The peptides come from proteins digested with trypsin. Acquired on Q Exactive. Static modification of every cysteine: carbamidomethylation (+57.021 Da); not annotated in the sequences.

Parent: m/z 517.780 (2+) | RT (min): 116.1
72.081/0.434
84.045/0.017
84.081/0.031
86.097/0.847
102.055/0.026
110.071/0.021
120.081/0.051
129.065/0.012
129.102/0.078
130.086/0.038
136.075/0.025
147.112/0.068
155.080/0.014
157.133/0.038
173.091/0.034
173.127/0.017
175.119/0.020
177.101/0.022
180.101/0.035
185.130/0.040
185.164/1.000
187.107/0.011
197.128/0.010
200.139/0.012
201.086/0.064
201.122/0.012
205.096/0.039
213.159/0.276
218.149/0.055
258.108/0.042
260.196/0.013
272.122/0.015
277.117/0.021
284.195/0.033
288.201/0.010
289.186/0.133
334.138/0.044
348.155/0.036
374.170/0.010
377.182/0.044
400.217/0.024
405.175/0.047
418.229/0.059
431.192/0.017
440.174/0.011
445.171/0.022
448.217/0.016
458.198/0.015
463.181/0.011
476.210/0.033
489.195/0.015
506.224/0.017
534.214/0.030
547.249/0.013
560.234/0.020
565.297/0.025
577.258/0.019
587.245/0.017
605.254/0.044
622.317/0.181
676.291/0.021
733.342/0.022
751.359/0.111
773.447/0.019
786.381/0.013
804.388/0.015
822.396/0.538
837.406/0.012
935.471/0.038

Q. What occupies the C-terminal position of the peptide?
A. Lysine [K].

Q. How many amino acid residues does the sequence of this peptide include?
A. Number of residues: 10.

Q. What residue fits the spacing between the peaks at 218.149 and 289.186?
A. Spacing 71.037 -> alanine (A), residue mass 71.037.

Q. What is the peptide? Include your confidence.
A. VIAEGFEAAK
Match confidence: firm

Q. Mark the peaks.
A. 147.11 -> y1; 218.15 -> y2; 289.19 -> y3; 418.23 -> y4; 565.30 -> y5; 622.32 -> y6; 751.36 -> y7; 822.40 -> y8; 935.47 -> y9; 213.16 -> b2; 284.20 -> b3; 129.10 -> y1-H2O; 130.09 -> y1-NH3; 200.14 -> y2-H2O; 201.12 -> y2-NH3; 400.22 -> y4-H2O; 733.34 -> y7-H2O; 804.39 -> y8-H2O; 185.16 -> a2; 157.13 -> internal-IA-CO; 173.09 -> internal-AE-CO; 177.10 -> internal-GF-CO; 185.13 -> internal-IA; 201.09 -> internal-AE; 205.10 -> internal-GF; 258.11 -> internal-AEG; 272.12 -> internal-EAA; 277.12 -> internal-FE; 334.14 -> internal-EGF; 348.16 -> internal-FEA; 405.18 -> internal-AEGF; 463.18 -> internal-EGFE; 72.08 -> V immonium; 84.05 -> E-H2O immonium; 84.08 -> K-NH3 immonium; 86.10 -> L/I immonium; 102.06 -> E immonium; 120.08 -> F immonium

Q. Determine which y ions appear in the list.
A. y1, y2, y3, y4, y5, y6, y7, y8 and y9.

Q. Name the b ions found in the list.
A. b2 and b3.

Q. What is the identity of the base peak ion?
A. Peak m/z 185.164 -> a2: the first 2 residues (VI), charge 1+, minus CO.

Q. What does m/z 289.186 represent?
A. The annotation at m/z 289.186 is y3, which stands for the last 3 residues (AAK), charge 1+.